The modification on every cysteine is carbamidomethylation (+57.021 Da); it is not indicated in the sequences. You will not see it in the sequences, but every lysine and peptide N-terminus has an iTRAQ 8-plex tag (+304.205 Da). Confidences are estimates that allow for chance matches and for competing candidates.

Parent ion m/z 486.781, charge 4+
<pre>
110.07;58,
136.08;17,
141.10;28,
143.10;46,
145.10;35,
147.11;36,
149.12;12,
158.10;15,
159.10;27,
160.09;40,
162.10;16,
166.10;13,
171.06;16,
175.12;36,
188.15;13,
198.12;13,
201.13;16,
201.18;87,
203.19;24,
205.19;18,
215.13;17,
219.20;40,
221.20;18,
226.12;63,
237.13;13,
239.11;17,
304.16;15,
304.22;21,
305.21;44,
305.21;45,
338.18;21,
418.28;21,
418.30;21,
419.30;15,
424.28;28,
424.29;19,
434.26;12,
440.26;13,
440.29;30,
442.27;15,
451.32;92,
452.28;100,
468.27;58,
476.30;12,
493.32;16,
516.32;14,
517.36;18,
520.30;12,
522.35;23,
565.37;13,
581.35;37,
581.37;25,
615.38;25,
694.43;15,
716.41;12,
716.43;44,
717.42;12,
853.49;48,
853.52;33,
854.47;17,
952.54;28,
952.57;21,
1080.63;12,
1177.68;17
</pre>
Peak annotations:
- immonium H, 110.07
- y1-17, 158.10
- y1, 175.12
- y2, 304.16
- internal-VHT, 338.18
- a1, 424.28
- b1, 452.28
- y8-17^2, 468.27
- y4, 516.32
- b2, 565.37
- y5, 615.38
- y6, 716.43
- y7, 853.49
- y8, 952.54
- y9, 1080.63
- y10, 1177.68
First choice: FLSDPQVHTVLVER - 0.90
Molecular formula: C81[13C]7H142N23[15N]O25
Monoisotopic mass: 1943.0783 Da
Bond coverage: 11 of 13
Order taken from the database: S3-D4, L11-V12

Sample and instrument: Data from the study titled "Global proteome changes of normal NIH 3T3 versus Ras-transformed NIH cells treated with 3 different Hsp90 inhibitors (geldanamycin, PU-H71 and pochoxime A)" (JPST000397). The sample comes from Mus musculus. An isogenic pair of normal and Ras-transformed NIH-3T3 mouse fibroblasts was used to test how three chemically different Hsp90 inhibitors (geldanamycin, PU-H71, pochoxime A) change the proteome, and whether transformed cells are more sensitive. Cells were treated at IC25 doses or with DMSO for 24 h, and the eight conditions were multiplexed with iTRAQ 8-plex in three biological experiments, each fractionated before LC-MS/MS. Experimental condition: material: cultured fibroblast cells; time: 24 h treatment; medium: DMEM with 10% fetal bovine serum; mixed in run: normal NIH-3T3 and Ras-transformed NIH-3T3 cells treated with vehicle (DMSO), geldanamycin, PU-H71 or pochoxime A. Proteins were cut into peptides with trypsin. Data were collected on TripleTOF 5600.